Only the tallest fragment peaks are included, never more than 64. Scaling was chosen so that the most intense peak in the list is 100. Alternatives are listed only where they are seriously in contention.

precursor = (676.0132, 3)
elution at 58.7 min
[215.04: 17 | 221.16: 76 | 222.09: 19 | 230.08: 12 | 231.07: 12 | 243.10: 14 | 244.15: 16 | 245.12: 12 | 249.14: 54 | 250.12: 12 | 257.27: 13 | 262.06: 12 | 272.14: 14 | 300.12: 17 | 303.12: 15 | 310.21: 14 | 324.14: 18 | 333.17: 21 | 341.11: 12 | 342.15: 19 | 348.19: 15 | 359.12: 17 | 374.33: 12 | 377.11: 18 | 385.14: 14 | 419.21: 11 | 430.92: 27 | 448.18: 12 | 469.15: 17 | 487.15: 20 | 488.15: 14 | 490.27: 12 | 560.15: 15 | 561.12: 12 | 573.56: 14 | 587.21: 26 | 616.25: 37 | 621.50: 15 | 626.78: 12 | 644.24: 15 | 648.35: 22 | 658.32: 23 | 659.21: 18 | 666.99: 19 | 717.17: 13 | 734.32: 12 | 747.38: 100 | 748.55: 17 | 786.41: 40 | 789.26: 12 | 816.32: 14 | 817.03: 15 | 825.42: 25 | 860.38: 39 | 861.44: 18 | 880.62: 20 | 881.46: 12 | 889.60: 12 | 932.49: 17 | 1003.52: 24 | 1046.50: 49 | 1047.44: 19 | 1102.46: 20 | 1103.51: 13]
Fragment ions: 221.16 [a2]; 249.14 [b2]; 303.12 [y2]; 359.12 [b3-H2O]; 374.33 [y6++]; 377.11 [b3]; 487.15 [b4-H2O or y4]; 573.56 [y9++]; 616.25 [y5]; 717.17 [b6-NH3]; 734.32 [b6]; 747.38 [y6]; 748.55 [y6 isotope]; 825.42 [y13++]; 860.38 [y7]; 861.44 [y7 isotope]; 889.60 [y14++]; 1046.50 [y8]; 1047.44 [y8 isotope]
Hits:
1) FTQQNDFVWIMEAIKR	99%
PTMs: none
Formula: C93H140N24O25S
Calculated monoisotopic mass: 2025.0142 Da
Mass error: +1.8 ppm
Matched intensity: 43%
Bond coverage: 9 of 15
Protein: Uncharacterized methyltransferase YrrT (yrrT, O32029)
Protein positions: 198-213
Protein's organism: Bacillus subtilis
Observed mass: 2025.018 Da
Residues whose order the peaks leave open: F1-T2, Q4-D6, E12-I14, K15-R16

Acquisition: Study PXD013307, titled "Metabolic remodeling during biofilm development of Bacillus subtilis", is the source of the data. The sample comes from Bacillus subtilis subsp. subtilis NCIB 3610 = ATCC 6051 = DSM 10. The sample: strain: NCIB 3610; material: pellicle biofilm cells; time: 28 h. Cleavage enzyme: trypsin. Fragmentation type: HCD. Fragment masses are of low resolution, good to about 0.5 m/z.